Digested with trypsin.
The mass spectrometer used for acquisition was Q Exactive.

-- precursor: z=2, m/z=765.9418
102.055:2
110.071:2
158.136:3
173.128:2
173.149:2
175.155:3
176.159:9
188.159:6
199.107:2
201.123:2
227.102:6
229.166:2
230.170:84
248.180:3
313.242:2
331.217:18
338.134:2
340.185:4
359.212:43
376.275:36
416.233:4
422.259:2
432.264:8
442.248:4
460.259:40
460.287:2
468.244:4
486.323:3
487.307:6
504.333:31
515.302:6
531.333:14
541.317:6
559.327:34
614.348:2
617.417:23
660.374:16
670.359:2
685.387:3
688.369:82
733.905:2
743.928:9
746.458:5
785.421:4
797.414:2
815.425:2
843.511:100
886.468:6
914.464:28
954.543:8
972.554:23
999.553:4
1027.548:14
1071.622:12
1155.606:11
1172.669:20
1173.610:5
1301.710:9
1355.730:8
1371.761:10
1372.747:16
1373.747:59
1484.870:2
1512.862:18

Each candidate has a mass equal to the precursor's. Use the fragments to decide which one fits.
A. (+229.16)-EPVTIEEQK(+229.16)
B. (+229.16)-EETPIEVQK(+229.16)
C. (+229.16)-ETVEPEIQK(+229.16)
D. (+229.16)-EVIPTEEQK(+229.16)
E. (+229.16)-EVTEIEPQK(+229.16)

C
Looking at matched b and y ions, we get 6 for A, 6 for B, 17 for C, 6 for D and 11 for E.

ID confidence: 99%
Peak annotations:
- immonium E, 102.055
- internal TV-CO, 173.128
- internal EP-CO, 199.107
- internal TV, 201.123
- internal EP, 227.102
- cleaved tag, 230.170
- a1, 331.217
- internal PEI, 340.185
- b1, 359.212
- y1, 376.275
- y5(2+), 422.259
- a2, 432.264
- b2-H2O, 442.248
- b2, 460.259
- internal PEIQ, 468.244
- y2-H2O, 486.323
- y2-NH3, 487.307
- y2, 504.333
- a3, 531.333
- b3-H2O, 541.317
- b3, 559.327
- y3, 617.417
- a4, 660.374
- b4-H2O, 670.359
- b4, 688.369
- y4, 746.458
- b5, 785.421
- y5, 843.511
- a6, 886.468
- b6, 914.464
- y6-H2O, 954.543
- y6, 972.554
- a7, 999.553
- b7, 1027.548
- y7, 1071.622
- b8, 1155.606
- y8, 1172.669